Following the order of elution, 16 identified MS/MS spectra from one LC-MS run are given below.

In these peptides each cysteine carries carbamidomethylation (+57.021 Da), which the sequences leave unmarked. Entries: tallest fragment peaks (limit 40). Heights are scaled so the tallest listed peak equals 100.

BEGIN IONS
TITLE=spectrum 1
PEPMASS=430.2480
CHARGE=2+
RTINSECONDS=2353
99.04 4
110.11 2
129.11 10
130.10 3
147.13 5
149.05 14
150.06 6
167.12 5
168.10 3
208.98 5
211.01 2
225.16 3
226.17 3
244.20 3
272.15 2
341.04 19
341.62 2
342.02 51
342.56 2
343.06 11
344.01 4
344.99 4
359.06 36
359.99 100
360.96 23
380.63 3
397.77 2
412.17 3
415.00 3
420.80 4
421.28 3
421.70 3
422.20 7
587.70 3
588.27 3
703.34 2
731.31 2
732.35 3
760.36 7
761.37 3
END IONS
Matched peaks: 129.11 [a2 or y1-H2O]; 147.13 [y1]; 244.20 [a3]; 272.15 [b3]; 421.28 [precursor-H2O^2+]; 588.27 [y5]; 703.34 [y6]; 760.36 [y7]; 761.37 [y7 13C]
Likeliest peptide: VGDALKEK - 90%
Calculated mass: 858.4811 Da
Mass error: +0.4 ppm
Share of listed intensity explained: 10%

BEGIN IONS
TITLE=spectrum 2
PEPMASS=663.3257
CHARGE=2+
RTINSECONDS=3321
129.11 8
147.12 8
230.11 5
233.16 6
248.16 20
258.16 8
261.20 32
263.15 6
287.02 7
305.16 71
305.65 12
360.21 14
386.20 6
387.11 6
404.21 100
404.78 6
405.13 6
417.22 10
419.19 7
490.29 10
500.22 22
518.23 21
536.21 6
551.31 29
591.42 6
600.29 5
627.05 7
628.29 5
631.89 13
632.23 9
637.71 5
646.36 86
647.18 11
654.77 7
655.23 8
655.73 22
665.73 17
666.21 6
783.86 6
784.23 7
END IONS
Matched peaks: 129.11 [y1-H2O]; 147.12 [y1]; 230.11 [a2]; 258.16 [b2]; 387.11 [b3]; 500.22 [b4]; 551.31 [y4]
Likeliest peptide: QEELM(ox)QQYLK - 90%
Calculated mass: 1324.6333 Da
Mass error: +2.7 ppm
Share of listed intensity explained: 13%

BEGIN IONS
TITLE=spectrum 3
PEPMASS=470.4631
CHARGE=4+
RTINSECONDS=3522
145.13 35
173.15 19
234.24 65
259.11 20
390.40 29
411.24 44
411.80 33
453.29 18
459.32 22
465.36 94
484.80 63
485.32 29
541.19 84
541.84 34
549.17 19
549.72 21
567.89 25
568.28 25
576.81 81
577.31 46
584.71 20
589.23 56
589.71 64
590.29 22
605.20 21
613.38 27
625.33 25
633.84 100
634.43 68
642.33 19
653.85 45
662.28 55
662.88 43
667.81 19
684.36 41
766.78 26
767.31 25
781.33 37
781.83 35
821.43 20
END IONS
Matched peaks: 234.24 [y2]; 390.40 [y11^3+]; 568.28 [a5]; 577.31 [y5]; 584.71 [y11^2+]; 634.43 [y6]; 642.33 [y12^2+]; 781.33 [y14^2+]
Likeliest peptide: LGM(ox)DYDGRPHSGLDDSK - 90%
Calculated mass: 1877.8214 Da
Mass error: +1.0 ppm
Share of listed intensity explained: 20%

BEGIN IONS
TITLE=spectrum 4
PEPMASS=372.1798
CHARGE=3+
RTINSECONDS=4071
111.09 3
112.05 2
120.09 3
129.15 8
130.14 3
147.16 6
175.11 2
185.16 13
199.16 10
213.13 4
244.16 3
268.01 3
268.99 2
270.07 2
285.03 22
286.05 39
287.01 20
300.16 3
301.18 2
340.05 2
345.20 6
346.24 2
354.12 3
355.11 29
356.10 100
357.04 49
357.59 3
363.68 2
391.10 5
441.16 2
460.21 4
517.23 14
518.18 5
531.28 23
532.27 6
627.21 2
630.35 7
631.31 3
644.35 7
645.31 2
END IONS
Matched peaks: 120.09 [Imm-F]; 129.15 [y1-H2O]; 147.16 [y1]; 244.16 [b2]; 286.05 [y4^2+]; 391.10 [b3]; 627.21 [y5]
Likeliest peptide: DKFPGEFM(ox)K - 90%
Calculated mass: 1113.5165 Da
Mass error: +1.0 ppm
Share of listed intensity explained: 15%

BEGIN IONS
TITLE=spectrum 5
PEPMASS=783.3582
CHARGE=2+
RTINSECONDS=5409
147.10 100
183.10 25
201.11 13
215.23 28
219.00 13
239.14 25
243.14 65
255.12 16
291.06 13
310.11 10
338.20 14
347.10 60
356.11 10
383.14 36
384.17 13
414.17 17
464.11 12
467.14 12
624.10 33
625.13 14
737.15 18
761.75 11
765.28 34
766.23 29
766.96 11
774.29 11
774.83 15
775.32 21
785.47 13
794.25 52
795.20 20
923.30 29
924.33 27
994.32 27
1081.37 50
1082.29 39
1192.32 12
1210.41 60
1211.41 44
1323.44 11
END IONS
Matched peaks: 243.14 [b2]; 338.20 [b3-H2O]; 356.11 [b3]; 464.11 [y4]; 467.14 [b4-H2O]; 624.10 [y5]; 625.13 [y5 13C]; 737.15 [y6]; 774.29 [precursor-H2O^2+]; 794.25 [y7]; 795.20 [y7 13C]; 923.30 [y8]; 994.32 [y9]; 1081.37 [y10]; 1082.29 [y10 13C]; 1192.32 [y11-H2O]; 1210.41 [y11]; 1211.41 [y11 13C]; 1323.44 [y12]
Likeliest peptide: ELIESAEGICSSDR - 99%
Calculated mass: 1564.7039 Da
Mass error: -1.3 ppm
Share of listed intensity explained: 50%

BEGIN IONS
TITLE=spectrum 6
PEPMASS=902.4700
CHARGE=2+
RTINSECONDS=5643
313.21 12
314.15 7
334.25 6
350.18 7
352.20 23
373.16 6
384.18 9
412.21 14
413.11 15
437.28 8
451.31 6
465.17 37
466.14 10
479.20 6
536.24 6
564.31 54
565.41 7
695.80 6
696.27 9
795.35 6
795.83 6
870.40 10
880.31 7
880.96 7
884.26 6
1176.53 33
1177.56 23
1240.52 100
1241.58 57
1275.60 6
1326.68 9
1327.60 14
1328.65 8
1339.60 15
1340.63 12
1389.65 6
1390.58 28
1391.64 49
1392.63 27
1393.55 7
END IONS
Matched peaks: 334.25 [b3-H2O]; 352.20 [b3]; 437.28 [a4]; 465.17 [b4]; 466.14 [b4 13C]; 536.24 [a5]; 564.31 [b5]; 565.41 [b5 13C]; 795.35 [y14^2+]; 1240.52 [y11]; 1241.58 [y11 13C]; 1339.60 [y12]; 1340.63 [y12 13C]
Likeliest peptide: ITHLVPGTFSQLESM(ox)K - 90%
Calculated mass: 1802.9237 Da
Mass error: +1.0 ppm
Share of listed intensity explained: 50%

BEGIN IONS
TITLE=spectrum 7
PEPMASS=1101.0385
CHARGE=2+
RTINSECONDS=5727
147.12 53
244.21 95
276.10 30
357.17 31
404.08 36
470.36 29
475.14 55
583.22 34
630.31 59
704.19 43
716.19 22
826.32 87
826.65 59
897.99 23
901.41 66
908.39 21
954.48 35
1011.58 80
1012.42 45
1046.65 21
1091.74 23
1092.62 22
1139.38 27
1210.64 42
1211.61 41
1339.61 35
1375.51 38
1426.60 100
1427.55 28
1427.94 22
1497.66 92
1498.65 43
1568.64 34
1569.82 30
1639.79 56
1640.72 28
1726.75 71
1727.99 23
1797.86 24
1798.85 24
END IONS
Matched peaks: 147.12 [y1]; 244.21 [y2]; 276.10 [b2]; 357.17 [y3]; 404.08 [b3]; 470.36 [y4]; 475.14 [b4]; 630.31 [y5]; 704.19 [b7]; 826.32 [y7]; 954.48 [y8]; 1011.58 [y9]; 1012.42 [y9 13C]; 1091.74 [precursor-H2O^2+]; 1139.38 [y10]; 1210.64 [y11]; 1339.61 [y12]; 1375.51 [b14]; 1426.60 [y13]; 1427.55 [y13 13C]; 1497.66 [y14]; 1498.65 [y14 13C]; 1568.64 [y15]; 1569.82 [y15 13C]; 1639.79 [y16]; 1640.72 [y16 13C]; 1726.75 [y17]; 1797.86 [y18]; 1798.85 [y18 13C]
Likeliest peptide: M(ox)QQASAAASEAQGQPVCLLPK - 99%
Calculated mass: 2200.0616 Da
Mass error: +0.4 ppm
Share of listed intensity explained: 79%

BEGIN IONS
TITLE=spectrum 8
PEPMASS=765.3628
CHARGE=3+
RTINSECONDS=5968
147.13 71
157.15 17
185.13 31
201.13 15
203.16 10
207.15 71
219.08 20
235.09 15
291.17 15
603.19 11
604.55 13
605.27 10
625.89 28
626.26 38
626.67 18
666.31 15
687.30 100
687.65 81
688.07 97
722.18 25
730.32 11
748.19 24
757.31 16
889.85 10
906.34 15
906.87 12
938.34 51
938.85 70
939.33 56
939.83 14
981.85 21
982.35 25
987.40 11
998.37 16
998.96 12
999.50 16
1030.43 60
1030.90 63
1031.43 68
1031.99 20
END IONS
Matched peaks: 157.15 [y1-H2O]; 207.15 [a2]; 235.09 [b2]; 626.26 [y16^3+]; 687.65 [y18^3+]; 889.85 [y15^2+]; 938.85 [y16^2+]; 982.35 [y17^2+]; 1030.90 [y18^2+]
Likeliest peptide: SFPSPTQCSHCTSLM(ox)VGLIR - 90%
Calculated mass: 2293.0653 Da
Mass error: +0.5 ppm
Share of listed intensity explained: 30%

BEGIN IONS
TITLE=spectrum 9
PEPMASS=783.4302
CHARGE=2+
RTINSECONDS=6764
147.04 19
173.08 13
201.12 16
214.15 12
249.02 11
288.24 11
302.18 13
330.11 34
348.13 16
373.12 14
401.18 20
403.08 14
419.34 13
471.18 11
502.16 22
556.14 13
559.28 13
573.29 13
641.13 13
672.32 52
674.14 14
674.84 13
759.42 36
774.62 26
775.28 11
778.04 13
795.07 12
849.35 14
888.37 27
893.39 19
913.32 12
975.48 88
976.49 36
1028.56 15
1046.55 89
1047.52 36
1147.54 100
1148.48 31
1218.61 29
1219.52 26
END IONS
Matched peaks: 173.08 [a2]; 201.12 [b2]; 288.24 [y2]; 330.11 [b3-H2O]; 348.13 [b3]; 401.18 [b4-H2O or y3]; 419.34 [b4]; 502.16 [b5-H2O]; 573.29 [b6-H2O]; 672.32 [y6]; 759.42 [y7]; 774.62 [precursor-H2O^2+]; 888.37 [y8]; 975.48 [y9]; 976.49 [y9 13C]; 1028.56 [y10-H2O]; 1046.55 [y10]; 1047.52 [y10 13C]; 1147.54 [y11]; 1148.48 [y11 13C]; 1218.61 [y12]; 1219.52 [y12 13C]
Likeliest peptide: VTFATASESSALLIR - 99%
Calculated mass: 1564.8461 Da
Mass error: -0.1 ppm
Share of listed intensity explained: 76%

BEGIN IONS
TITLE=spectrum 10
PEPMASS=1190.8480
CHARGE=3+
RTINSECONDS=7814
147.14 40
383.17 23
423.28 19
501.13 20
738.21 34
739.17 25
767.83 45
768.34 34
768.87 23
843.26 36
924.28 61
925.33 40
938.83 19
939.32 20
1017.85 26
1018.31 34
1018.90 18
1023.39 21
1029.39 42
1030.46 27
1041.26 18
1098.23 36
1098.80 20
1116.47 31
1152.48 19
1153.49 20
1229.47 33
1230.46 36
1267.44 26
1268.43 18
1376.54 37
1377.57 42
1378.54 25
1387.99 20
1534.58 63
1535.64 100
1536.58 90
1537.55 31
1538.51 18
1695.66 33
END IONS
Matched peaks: 147.14 [y1]; 423.28 [y3]; 738.21 [y6]; 767.83 [y13^2+]; 843.26 [b7]; 924.28 [y7]; 925.33 [y7 13C]; 939.32 [b15^2+]; 1018.31 [y17^2+]; 1023.39 [y8]; 1029.39 [b8]; 1030.46 [b8 13C]; 1098.23 [y18^2+]; 1116.47 [b9]; 1152.48 [y9 or b19^2+]; 1229.47 [b10]; 1267.44 [y10]; 1268.43 [y10 13C]; 1376.54 [b11]; 1534.58 [y13]
Likeliest peptide: RVETNQDWSLM(ox)CPNECPGLDEVWGEEFEK - 99%
Calculated mass: 3569.5174 Da
Mass error: +1.3 ppm
Share of listed intensity explained: 52%

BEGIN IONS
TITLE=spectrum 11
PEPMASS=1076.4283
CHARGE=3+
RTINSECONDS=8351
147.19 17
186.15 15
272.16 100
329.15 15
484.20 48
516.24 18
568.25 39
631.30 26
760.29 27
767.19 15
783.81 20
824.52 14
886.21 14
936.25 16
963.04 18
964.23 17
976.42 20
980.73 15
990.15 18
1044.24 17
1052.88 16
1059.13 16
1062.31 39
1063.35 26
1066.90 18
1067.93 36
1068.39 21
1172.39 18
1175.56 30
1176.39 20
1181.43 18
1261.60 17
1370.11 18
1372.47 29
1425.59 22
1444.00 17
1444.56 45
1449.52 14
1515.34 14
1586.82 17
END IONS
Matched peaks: 272.16 [y2]; 484.20 [y4]; 631.30 [y5]; 760.29 [y6]; 767.19 [b12^2+]; 936.25 [b16-H2O^2+]; 990.15 [b8-H2O]; 1062.31 [y9]; 1063.35 [y9 13C]; 1066.90 [y18^2+]; 1175.56 [y10]; 1176.39 [y10 13C]; 1372.47 [b23^2+]; 1425.59 [y12]; 1515.34 [b12-H2O]
Likeliest peptide: EDCCPACDSCDYLGVSYLSSQEFPDPR - 90%
Calculated mass: 3226.2624 Da
Mass error: +0.2 ppm
Share of listed intensity explained: 48%

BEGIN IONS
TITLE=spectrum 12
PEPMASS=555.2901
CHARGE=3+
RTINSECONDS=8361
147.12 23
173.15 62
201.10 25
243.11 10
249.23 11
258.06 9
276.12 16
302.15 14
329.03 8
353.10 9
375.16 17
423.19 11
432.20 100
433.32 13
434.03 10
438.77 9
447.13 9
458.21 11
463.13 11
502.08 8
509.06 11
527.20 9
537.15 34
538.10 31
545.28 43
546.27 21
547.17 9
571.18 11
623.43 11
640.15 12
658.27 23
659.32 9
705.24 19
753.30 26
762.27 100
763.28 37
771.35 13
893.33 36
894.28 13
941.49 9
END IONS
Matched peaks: 173.15 [a2]; 201.10 [b2]; 258.06 [y2-H2O]; 276.12 [y2]; 302.15 [b3]; 353.10 [y6^2+]; 375.16 [y3]; 432.20 [y4]; 433.32 [y4 13C]; 447.13 [y8^2+]; 545.28 [y5]; 546.27 [y5 13C]; 623.43 [y11-H2O^2+]; 658.27 [b6]; 659.32 [b6 13C]; 705.24 [y6]; 762.27 [y7]; 763.28 [y7 13C]; 771.35 [b7]; 893.33 [y8]; 894.28 [y8 13C]
Likeliest peptide: SITVQELMGCLGVTR - 99%
Calculated mass: 1662.8433 Da
Mass error: +3.1 ppm
Share of listed intensity explained: 69%

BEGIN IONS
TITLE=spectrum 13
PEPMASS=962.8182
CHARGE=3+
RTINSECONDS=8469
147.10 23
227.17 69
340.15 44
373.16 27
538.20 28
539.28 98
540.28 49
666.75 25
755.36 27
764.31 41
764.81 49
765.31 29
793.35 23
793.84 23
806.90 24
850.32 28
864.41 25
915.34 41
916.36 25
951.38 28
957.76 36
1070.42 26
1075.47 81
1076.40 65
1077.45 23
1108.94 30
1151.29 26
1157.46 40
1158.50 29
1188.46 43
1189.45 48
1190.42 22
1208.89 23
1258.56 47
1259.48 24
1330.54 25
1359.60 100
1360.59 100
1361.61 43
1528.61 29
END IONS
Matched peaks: 147.10 [y1]; 538.20 [y9^2+ or b10^2+]; 539.28 [y5]; 755.36 [y7]; 764.81 [y13^2+]; 793.84 [b15^2+]; 850.32 [b16^2+]; 915.34 [y8]; 916.36 [y8 13C]; 1075.47 [y9]; 1076.40 [y9 13C]; 1188.46 [y10]; 1189.45 [b11]; 1190.42 [b11 13C]; 1359.60 [b13]; 1360.59 [b13 13C]
Likeliest peptide: VNGEVPHLDLDGLPEIICCSEPPVVK - 90%
Calculated mass: 2885.4303 Da
Mass error: +0.8 ppm
Share of listed intensity explained: 50%

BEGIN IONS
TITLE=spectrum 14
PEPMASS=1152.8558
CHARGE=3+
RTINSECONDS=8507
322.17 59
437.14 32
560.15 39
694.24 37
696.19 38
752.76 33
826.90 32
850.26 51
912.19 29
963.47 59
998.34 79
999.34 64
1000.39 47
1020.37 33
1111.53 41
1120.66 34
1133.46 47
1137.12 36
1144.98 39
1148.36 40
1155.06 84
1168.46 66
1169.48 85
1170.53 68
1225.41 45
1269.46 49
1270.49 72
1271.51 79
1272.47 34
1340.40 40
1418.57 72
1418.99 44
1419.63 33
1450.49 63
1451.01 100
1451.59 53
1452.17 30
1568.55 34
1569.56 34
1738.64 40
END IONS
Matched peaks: 322.17 [y2]; 437.14 [y3]; 560.15 [b5]; 696.19 [y6]; 998.34 [y9]; 999.34 [y9 13C]; 1111.53 [y10]; 1144.98 [y20^2+ or b19^2+]; 1168.46 [b10 or y11]; 1269.46 [y12]; 1568.55 [b28^2+]
Likeliest peptide: NDNSEPQM(ox)VHLM(ox)PELCFLTGLSSQATSDFR - 90%
Calculated mass: 3455.5432 Da
Mass error: +0.7 ppm
Share of listed intensity explained: 27%

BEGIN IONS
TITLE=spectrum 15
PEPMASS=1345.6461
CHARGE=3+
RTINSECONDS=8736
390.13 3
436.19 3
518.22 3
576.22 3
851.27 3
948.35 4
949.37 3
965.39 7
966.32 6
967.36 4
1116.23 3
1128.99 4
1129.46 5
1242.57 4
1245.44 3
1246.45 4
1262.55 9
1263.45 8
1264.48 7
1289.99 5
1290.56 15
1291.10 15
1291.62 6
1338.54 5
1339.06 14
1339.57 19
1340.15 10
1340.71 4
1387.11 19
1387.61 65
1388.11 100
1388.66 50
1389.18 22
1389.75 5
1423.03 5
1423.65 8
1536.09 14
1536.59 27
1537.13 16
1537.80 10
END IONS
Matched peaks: 390.13 [b3]; 436.19 [y3]; 576.22 [b4]; 851.27 [b6]; 948.35 [b7-NH3]; 949.37 [b7-NH3 13C]; 965.39 [b7]; 1245.44 [b10-NH3]; 1262.55 [b10]; 1263.45 [b10 13C]; 1290.56 [y22^2+]; 1291.10 [y33-NH3^3+ or y33-H2O^3+]; 1339.06 [y23^2+]; 1339.57 [b22^2+ or y12-H2O]; 1387.61 [y24^2+]; 1423.03 [y25^2+]; 1536.09 [y27^2+]; 1536.59 [b13-NH3]
Likeliest peptide: FIEWM(ox)QNPEAPPPPEPTWEEQQTSVLHLVGDNFR - 90%
Calculated mass: 4033.8945 Da
Mass error: +5.4 ppm
Share of listed intensity explained: 43%

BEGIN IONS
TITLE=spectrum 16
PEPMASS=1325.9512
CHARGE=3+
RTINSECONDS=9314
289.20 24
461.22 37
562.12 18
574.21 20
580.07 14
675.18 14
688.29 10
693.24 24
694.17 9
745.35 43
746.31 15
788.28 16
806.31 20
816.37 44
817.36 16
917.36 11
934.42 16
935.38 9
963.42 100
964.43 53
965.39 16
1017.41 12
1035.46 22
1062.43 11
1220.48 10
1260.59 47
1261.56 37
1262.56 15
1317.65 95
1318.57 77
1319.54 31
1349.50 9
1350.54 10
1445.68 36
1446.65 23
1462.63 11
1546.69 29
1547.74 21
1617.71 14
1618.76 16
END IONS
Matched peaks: 289.20 [y2]; 461.22 [y4]; 562.12 [b5-H2O]; 574.21 [y5]; 580.07 [b5]; 675.18 [b6-H2O or b12^2+]; 688.29 [y6]; 693.24 [b6]; 694.17 [b6 13C]; 745.35 [y7]; 746.31 [y7 13C]; 788.28 [b7-H2O]; 806.31 [b7]; 816.37 [y8]; 817.36 [y8 13C]; 917.36 [b8-NH3]; 934.42 [b8]; 935.38 [b8 13C]; 963.42 [y9]; 964.43 [y9 13C]; 1017.41 [b9-H2O]; 1035.46 [b9]; 1062.43 [y10]; 1220.48 [b11]; 1260.59 [y12]; 1261.56 [y12 13C]; 1317.65 [y13]; 1318.57 [y13 13C]; 1349.50 [b12]; 1445.68 [y14]; 1446.65 [y14 13C]; 1462.63 [b13]; 1546.69 [y15]; 1547.74 [y15 13C]; 1617.71 [y16]; 1618.76 [y16 13C]
Likeliest peptide: EDSTM(ox)ILQTGQEIM(ox)ELDTSGFATQGPTVFAGNIGDNR - 99%
Calculated mass: 3974.8150 Da
Mass error: +4.2 ppm
Share of listed intensity explained: 93%

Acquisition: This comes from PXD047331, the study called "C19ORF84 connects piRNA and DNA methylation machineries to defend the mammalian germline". Origin (species): Mus musculus. Enzyme used for proteolysis: trypsin. The spectra come from Orbitrap Fusion Lumos, and fragmentation was by HCD. Fragment masses are of low resolution, good to about 0.5 m/z.